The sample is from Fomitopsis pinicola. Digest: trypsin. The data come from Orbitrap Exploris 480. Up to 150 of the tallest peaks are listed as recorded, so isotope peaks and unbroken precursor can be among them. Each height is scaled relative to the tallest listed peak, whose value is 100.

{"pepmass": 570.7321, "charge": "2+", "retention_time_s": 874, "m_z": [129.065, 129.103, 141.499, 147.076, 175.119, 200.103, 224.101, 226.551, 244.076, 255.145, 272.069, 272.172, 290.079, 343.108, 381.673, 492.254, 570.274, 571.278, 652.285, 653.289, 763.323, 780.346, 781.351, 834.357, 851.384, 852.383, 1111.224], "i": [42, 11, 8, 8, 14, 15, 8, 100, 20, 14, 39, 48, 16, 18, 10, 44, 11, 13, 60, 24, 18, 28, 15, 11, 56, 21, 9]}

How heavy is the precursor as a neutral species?
The expression (m/z − 1.00728) × 2 evaluates to 1139.450 Da.

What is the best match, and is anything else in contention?
EC(+57.02)AQC(+57.02)GYPR
ID confidence: 0.99

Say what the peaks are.
175.119: y1+, 200.103: AQ internal, 255.145: y2-NH3+, 272.069: b2-H2O+, 272.172: y2+, 290.079: b2+, 343.108: b3-H2O+, 492.254: y4+, 652.285: y5+, 653.289: y5+ 13C, 763.323: y6-NH3+, 780.346: y6+, 781.351: y6+ 13C, 834.357: y7-NH3+, 851.384: y7+, 852.383: y7+ 13C

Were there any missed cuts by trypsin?
None present.